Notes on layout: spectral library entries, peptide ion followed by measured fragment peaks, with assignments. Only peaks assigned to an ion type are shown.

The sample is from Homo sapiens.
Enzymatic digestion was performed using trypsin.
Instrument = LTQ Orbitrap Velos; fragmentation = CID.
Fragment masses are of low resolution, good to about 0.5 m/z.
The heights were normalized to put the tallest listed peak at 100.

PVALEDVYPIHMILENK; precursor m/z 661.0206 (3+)
261.16	4	y2
268.12	4	b3
381.27	4	b4
503.18	5	y4
510.29	5	b5
547.86	17	y9²⁺
616.43	5	y5
625.36	13	b6
626.56	3	b6 iso1
629.47	12	y10²⁺
678.83	9	y11²⁺
736.63	15	y12²⁺
801.03	25	y13²⁺
857.63	20	y14²⁺
884.35	10	y7
885.31	4	y7 iso1
887.45	6	b8
888.55	2	b8 iso1
893.11	100	y15²⁺
942.68	13	y16²⁺
997.68	4	y8
1094.58	17	y9
1095.61	5	y9 iso1
1097.60	2	b10
1257.68	4	y10
Match probability: 99%